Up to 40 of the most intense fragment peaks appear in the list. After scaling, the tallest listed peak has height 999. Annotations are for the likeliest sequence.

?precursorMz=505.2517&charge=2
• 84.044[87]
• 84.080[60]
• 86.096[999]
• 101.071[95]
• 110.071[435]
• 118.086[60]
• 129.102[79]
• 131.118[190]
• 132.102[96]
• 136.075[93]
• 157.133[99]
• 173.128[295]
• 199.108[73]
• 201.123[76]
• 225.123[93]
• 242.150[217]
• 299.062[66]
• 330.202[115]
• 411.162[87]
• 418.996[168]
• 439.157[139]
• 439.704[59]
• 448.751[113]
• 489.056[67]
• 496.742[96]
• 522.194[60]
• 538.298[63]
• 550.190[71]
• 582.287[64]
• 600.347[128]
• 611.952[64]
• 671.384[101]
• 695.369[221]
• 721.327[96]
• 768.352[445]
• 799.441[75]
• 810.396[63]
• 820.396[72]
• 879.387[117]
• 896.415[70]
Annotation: 132.102 [y1 +L] | 330.202 [y3 +PT] | 538.298 [y5 +AH] | 768.352 [y7 +DD] | 896.415 [y8 +Q] | 242.150 [b2 +LQ] | 439.704 [b8++] | 879.387 [y8-NH3] | 225.123 [b2-NH3] | 496.742 [precursor-NH3++] | 199.108 [int. PT] | 439.157 [int. DDAH] | 84.044 [Imm-Q-NH3] | 86.096 [Imm-L/I] | 101.071 [Imm-Q] | 110.071 [Imm-H]
Hits:
- LQDDAHPTL (0.99)
Monoisotopic mass: 1008.4876 Da; Precursor mass error: +1.2 ppm; Matched intensity: 56%; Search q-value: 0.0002; Protein's organism: Homo sapiens

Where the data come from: Organism(s): Homo sapiens. Recorded for this sample: run type: fraction series; strain: SK-N-MC expressing HLA-A*02:01; material: cells; health: Ewing sarcoma; treatment: interferon gamma; dose: 100 IU/mL; time: 24 h; extract: HLA class I peptides (bb7.2 immunoprecipitation); fraction: 3. Keep in mind that nobody digested this sample with a protease before measuring it. Run on Orbitrap Fusion, fragmented with HCD.